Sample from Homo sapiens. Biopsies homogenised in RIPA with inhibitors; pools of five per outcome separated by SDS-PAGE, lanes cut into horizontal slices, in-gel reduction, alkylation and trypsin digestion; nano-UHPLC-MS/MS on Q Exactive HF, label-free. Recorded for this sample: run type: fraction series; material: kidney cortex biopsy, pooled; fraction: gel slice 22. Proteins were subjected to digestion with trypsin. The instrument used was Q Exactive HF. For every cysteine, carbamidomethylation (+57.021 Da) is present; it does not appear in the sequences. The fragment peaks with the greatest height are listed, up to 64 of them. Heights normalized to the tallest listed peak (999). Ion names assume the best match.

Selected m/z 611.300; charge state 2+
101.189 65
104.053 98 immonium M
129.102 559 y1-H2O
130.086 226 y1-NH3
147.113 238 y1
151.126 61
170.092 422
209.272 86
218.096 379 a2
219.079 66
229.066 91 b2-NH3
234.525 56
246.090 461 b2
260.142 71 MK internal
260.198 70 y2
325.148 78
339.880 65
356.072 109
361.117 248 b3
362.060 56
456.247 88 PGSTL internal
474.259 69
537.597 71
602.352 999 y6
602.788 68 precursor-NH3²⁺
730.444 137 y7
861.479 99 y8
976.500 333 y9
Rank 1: NMDMKPGSTLK
Match confidence: 0.99
Next best: none found
Modifications: none
Formula: C50H88N14O17S2
Share of listed intensity explained: 78%
Cleavages seen: 6 of 10
Source protein: Galectin-2 (LGALS2, P05162)
Taxon: Homo sapiens
Precursor neutral mass: 1220.585 Da
Residues whose order the peaks leave open: N1-M2, P6-T9